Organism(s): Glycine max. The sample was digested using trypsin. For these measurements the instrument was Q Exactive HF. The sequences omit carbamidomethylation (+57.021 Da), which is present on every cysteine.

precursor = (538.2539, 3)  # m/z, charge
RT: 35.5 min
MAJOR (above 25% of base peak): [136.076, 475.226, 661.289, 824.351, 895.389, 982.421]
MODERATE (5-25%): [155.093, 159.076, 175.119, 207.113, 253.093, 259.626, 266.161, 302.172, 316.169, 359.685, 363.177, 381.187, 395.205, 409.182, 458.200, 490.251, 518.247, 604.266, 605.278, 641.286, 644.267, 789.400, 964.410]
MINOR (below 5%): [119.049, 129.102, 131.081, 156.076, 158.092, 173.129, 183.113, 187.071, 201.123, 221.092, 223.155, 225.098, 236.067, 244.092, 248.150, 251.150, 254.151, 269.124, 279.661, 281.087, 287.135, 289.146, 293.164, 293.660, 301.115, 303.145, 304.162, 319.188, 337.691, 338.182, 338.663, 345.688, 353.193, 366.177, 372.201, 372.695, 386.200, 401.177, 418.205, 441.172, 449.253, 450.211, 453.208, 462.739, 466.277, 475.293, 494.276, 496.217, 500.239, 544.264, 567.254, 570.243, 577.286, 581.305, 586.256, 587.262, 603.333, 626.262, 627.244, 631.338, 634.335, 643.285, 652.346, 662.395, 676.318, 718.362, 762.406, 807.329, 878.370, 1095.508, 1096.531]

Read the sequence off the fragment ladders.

Given a precursor m/z of 538.2539 and a charge of 3+, the neutral mass equals 1611.740 Da.

y ions in order from the C-terminus, measured from water plus a proton (19.018):
y1 175.119: +156.101 = R
y2 304.162: +129.043 = E
y3 418.205: +114.043 = N
y4 475.226: +57.021 = G
y5 604.266: +129.040 = E
y6 661.289: +57.023 = G
y7 824.351: +163.062 = Y
y8 895.389: +71.038 = A
y9 982.421: +87.032 = S
y10 1095.508: +113.087 = L/I
What is left from the last y ion to MH+: 517.24 = an unread stretch

b series from the N-terminal end, starting value H+ (1.007):
b2 266.161: +265.154 = maybe H + K; order not shown
b3 381.187: +115.026 = D
b4 518.247: +137.060 = H
b5 631.338: +113.091 = L/I
b6 718.362: +87.024 = S
b7 789.400: +71.038 = A

Combined: <gap 265.154>DHLSAYGEGNER. These steps give only the mass of each gap. Read L as L or I.

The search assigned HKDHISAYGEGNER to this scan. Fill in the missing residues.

Gap 265.154 -> HK (265.154)
The whole peptide comes to 1611.739 Da, against 1611.740 measured.

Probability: 99%
Peak annotations: 131.081 (int(SA-CO)), 136.076 (imm(Y)), 158.092 (y(1)-NH3), 159.076 (int(SA)), 173.129 (int(IS-CO)), 175.119 (y(1)), 183.113 (int(IS-H2O)), 187.071 (int(GE)), 201.123 (int(IS)), 221.092 (int(YG)), 223.155 (int(HI-CO)), 225.098 (int(DH-CO)), 244.092 (int(NE)), 248.150 (b(2)-H2O), 251.150 (int(HI)), 253.093 (int(DH)), 259.626 (b(4)++), 266.161 (b(2)), 287.135 (y(2)-NH3), 301.115 (int(EGN)), 304.162 (y(2)), 316.169 (b(5)++), 338.182 (int(HIS)), 353.193 (a(3)), 359.685 (b(6)++), 363.177 (b(3)-H2O), 366.177 (int(DHI)), 381.187 (b(3)), 386.200 (b(7)-H2O++), 395.205 (b(7)++), 401.177 (y(3)-NH3), 418.205 (y(3)), 453.208 (int(DHIS)), 458.200 (y(4)-NH3), 475.226 (y(4)), 490.251 (a(4)), 494.276 (int(KDHI)), 500.239 (b(4)-H2O), 518.247 (b(4)), 586.256 (y(5)-H2O), 603.333 (a(5)), 604.266 (y(5)), 631.338 (b(5)), 643.285 (y(6)-H2O), 644.267 (y(6)-NH3), 661.289 (y(6)), 718.362 (b(6)), 789.400 (b(7)), 807.329 (y(7)-NH3), 824.351 (y(7)), 878.370 (y(8)-NH3), 895.389 (y(8)), 964.410 (y(9)-H2O), 982.421 (y(9)), 1095.508 (y(10))